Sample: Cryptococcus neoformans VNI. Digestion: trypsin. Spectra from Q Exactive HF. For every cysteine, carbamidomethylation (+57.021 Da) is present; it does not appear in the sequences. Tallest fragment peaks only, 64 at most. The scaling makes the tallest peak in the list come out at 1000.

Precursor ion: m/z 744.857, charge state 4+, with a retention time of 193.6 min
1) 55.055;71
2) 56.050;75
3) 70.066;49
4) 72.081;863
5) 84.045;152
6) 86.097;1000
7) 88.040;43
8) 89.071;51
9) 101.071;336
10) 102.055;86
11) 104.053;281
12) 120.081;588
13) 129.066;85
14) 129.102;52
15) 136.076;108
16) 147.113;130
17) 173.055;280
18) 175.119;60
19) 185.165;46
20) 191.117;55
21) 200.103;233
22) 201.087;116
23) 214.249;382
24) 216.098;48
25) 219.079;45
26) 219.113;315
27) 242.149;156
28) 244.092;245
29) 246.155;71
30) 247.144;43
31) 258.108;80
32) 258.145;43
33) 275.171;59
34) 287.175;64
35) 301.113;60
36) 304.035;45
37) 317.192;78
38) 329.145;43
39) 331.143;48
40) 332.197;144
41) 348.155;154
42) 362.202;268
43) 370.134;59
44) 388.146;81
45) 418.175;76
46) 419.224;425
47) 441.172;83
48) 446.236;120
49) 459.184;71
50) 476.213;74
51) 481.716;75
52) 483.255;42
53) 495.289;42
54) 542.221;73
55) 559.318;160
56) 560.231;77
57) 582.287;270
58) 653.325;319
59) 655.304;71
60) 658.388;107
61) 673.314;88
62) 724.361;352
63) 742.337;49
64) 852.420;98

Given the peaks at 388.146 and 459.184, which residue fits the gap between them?
The gap comes to 71.038. The residue that fits is alanine (A), residue mass 71.037.

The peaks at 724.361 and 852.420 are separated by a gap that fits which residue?
The match is glutamine (Q): gap 128.059, residue mass 128.059.

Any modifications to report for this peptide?
No modification to report.

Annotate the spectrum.
147.113: y1; 275.171: y2; 362.202: y3; 419.224: y4; 582.287: y5; 653.325: y6; 724.361: y7; 852.420: y8; 483.255: y9²⁺; 173.055: b2; 244.092: b3; 301.113: b4; 388.146: b5; 459.184: b6; 560.231: b7; 673.314: b8; 129.102: y1-H2O; 258.145: y2-NH3; 370.134: b5-H2O; 441.172: b6-H2O; 542.221: b7-H2O; 655.304: b8-H2O; 742.337: b9-H2O; 88.040: a1; 216.098: a3; 129.066: internal GA; 200.103: internal AQ; 201.087: internal AE; 219.079: internal SM; 242.149: internal LQ; 247.144: internal FV; 258.108: internal GAE; 329.145: internal AGAE; 331.143: internal MAQ; 348.155: internal AEF; 418.175: internal SMAQ; 72.081: Imm-V; 84.045: Imm-E-H2O; 86.097: Imm-L/I; 101.071: Imm-Q; 102.055: Imm-E; 104.053: Imm-M; 120.081: Imm-F; 136.076: Imm-Y

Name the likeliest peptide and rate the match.
1) DGAGSATLSMAQAGAEFAEFVLQAAYGSQK, probability 0.99
Another precursor seems to contribute: FAIPAINVTSSSVVNAVLEAAR (3+, m/z 743.75): 175.119: y1; 219.113: b2; 246.155: y2; 317.192: y3; 332.197: b3; 446.236: y4; 559.318: y5; 658.388: y6